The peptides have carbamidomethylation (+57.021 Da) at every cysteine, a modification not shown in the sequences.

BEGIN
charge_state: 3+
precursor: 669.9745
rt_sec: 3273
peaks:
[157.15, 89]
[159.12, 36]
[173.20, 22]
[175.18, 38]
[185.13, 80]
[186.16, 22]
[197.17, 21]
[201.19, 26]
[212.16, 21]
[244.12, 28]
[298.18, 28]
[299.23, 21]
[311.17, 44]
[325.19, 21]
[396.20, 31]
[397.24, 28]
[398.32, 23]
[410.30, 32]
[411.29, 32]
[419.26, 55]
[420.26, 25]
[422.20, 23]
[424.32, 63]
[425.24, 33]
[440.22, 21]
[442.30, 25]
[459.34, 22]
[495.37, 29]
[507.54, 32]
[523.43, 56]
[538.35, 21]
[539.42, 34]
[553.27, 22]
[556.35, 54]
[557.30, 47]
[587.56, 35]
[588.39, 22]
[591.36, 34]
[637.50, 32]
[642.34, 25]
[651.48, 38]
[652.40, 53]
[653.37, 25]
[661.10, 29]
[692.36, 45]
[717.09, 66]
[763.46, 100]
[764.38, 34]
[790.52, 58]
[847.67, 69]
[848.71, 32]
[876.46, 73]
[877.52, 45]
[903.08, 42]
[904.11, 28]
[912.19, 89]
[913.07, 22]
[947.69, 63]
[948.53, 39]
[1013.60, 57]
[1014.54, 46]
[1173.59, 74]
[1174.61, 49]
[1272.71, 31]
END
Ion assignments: 175.18 [y1 +R], 419.26 [y3 +ML], 591.36 [y5 +GD], 692.36 [y6 +T], 763.46 [y7 +A], 876.46 [y8 +L], 1013.60 [y9 +H], 507.54 [y9++], 1173.59 [y10 +C], 587.56 [y10++], 1272.71 [y11 +V], 717.09 [y12++ +C], 790.52 [y13++ +F], 185.13 [b2 +LA], 157.15 [a2 or y1-H2O], 764.38 [y7 M+1], 877.52 [y8 M+1], 1014.54 [y9 M+1], 1174.61 [y10 M+1]
Best candidate: LAEN[+0.9840]FCVCHLATGDMLR
Est. probability: 90%
Chemical formula: C84H134N24O27S3
Matched intensity: 41%
Bond coverage: 12 of 16
From protein: Adenylate kinase 2, mitochondrial (AK2, P54819)
Stretches of unproven order: L1-A2, E3-N4, G13-D14, M15-L16

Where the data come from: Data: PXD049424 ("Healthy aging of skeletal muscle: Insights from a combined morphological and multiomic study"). Sample organism: Homo sapiens. Sample details: material: skeletal muscle biopsy; clinical group: healthy (no neuromuscular disorder); extract: whole tissue protein lysate, tryptic digest. Proteins were digested with trypsin. Instrument = Orbitrap Fusion Lumos; fragmentation = HCD. Fragments were measured at unit resolution, so match them within 0.5 m/z.